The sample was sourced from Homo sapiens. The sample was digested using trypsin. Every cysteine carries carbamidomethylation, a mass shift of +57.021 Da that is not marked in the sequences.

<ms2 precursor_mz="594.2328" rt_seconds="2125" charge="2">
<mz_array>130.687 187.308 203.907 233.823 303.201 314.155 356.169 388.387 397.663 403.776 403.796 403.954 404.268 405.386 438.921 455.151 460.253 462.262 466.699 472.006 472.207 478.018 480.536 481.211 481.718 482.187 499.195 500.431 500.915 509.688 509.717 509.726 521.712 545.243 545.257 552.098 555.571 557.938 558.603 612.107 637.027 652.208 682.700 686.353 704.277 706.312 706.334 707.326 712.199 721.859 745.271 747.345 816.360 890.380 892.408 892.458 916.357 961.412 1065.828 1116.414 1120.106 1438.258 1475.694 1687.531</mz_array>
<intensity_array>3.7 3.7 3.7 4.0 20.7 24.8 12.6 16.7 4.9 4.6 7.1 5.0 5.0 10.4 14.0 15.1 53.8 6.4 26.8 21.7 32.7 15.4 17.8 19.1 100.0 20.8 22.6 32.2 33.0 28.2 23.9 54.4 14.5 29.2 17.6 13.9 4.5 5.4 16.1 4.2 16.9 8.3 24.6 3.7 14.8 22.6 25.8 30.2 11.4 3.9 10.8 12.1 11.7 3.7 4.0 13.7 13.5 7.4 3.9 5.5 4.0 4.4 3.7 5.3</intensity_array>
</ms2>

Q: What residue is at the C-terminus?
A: Arginine, i.e. R.

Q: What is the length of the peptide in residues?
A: 10 residues.

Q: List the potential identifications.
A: AGS[+79.9663]WDMDGLR, 0.99

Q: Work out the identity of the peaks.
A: 460.253: y4+, 481.211: y8-H3PO4++, 499.195: b5-H3PO4+, 509.726: y9-H3PO4++, 545.243: p-H3PO4++, 706.312: y6+, 745.271: b7-H3PO4+, 892.408: y7+, 961.412: y8-H3PO4+, 1116.414: y9+

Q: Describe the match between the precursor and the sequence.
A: m/z (calc) = 594.2312; error = +2.7 ppm.

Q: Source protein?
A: Homeobox protein Hox-D13 (HOXD13, P35453), residues 4 to 13.

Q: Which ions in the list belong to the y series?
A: y4, y6, y7 and y9.

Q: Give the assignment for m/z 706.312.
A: Peak m/z 706.312 -> y6+: the last 6 residues (DMDGLR), charge 1+.